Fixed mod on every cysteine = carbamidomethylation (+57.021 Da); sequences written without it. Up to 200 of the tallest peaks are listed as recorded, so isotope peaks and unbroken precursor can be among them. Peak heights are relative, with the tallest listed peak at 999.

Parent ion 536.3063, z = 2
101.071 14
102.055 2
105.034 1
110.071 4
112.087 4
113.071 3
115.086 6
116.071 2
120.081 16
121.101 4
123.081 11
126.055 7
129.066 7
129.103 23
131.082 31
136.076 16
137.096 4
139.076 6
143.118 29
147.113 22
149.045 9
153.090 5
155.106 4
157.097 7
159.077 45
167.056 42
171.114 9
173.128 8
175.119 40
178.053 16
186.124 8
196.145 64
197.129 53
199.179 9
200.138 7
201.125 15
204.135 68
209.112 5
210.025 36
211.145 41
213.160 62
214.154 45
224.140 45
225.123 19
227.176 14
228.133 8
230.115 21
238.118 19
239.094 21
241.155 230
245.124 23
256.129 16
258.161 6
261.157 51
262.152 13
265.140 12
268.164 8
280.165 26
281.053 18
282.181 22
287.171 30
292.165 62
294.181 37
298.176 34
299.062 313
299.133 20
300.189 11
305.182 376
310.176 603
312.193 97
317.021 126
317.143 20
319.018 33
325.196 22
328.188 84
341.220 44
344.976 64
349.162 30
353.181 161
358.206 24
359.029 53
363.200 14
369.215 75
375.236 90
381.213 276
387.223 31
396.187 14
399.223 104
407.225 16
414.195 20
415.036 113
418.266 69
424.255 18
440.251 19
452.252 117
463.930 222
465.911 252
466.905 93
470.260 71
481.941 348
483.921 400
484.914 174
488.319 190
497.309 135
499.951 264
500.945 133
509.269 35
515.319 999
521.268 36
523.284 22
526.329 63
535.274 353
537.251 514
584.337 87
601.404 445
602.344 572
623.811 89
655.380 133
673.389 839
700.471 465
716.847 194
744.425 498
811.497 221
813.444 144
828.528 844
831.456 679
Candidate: (+27.99)-VLSAASPLTGK
Estimated confidence: probable
Modified residues: formylation on the N-terminus
Calculated monoisotopic mass: 1070.5972 Da
Cleavages seen: 9 of 10
From protein: Uncharacterized protein (CHLRE_09g405500v5, A0A2K3DF70)
Taxon: Chlamydomonas reinhardtii
Order not fixed by the main ion series: V1-L2
Peak identities: 147.113 is y1, 204.135 is y2, 305.182 is y3, 418.266 is y4, 515.319 is y5, 258.161 is y5²⁺, 673.389 is y7, 744.425 is y8, 831.456 is y9, 241.155 is b2, 328.188 is b3, 399.223 is b4, 470.260 is b5, 129.103 is y1-H2O, 186.124 is y2-H2O, 287.171 is y3-H2O, 497.309 is y5-H2O, 584.337 is y6-H2O, 655.380 is y7-H2O, 813.444 is y9-H2O, 407.225 is y9-H2O²⁺, 310.176 is b3-H2O, 381.213 is b4-H2O, 452.252 is b5-H2O, 213.160 is a2, 300.189 is a3, 131.082 is int(SA-CO), 159.077 is int(SA), 173.128 is int(LS-CO), 201.125 is int(LS), 211.145 is int(PL), 230.115 is int(SAA), 238.118 is int(ASP-H2O), 256.129 is int(ASP), 280.165 is int(SPL-H2O), 294.181 is int(PLT-H2O), 298.176 is int(SPL), 312.193 is int(PLT), 317.143 is int(SAAS), 369.215 is int(ASPL)

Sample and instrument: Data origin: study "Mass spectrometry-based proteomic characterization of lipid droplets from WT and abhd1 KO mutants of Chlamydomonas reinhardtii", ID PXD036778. The sample comes from Chlamydomonas reinhardtii. Sample conditions: material: isolated lipid droplets; treatment: nitrogen starvation; genotype: abhd1-1 knockout. Enzyme used for proteolysis: trypsin. MS instrument: Q Exactive HF.